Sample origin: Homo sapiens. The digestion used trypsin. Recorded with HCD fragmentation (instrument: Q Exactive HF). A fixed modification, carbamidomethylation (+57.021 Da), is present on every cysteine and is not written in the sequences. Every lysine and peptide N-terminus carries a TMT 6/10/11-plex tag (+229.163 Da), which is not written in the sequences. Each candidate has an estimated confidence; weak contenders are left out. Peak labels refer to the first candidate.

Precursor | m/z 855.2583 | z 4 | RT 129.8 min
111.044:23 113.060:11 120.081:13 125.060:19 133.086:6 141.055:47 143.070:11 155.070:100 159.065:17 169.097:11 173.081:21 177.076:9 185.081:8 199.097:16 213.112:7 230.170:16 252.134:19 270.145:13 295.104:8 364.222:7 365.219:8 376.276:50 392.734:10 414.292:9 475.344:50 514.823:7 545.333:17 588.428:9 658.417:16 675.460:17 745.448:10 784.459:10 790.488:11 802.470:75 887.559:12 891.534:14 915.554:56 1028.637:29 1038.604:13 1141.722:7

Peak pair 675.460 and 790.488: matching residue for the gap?
The step is 115.028; aspartate (D) has residue mass 115.027 and matches it.

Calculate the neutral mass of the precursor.
3417.004 Da, the result of (m/z minus 1.00728) times 4.

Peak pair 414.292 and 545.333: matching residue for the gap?
gap=131.041; residue=methionine (M); residue mass=131.040

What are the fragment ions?
* 376.276 = y1
* 475.344 = y2
* 588.428 = y3
* 675.460 = y4
* 790.488 = y5
* 891.534 = y6
* 1038.604 = y7
* 414.292 = b2
* 545.333 = b3
* 658.417 = b4
* 745.448 = b5
* 802.470 = b6
* 915.554 = b7
* 1028.637 = b8
* 1141.722 = b9
* 784.459 = b6-H2O
* 887.559 = a7
* 169.097 = internal PA
* 252.134 = internal PAT-H2O
* 270.145 = internal PAT
* 120.081 = F immonium
* 230.170 = cleaved tag

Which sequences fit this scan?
{"LAMLSGILLGNGTLPATILTSLFTDSLVK": 0.99}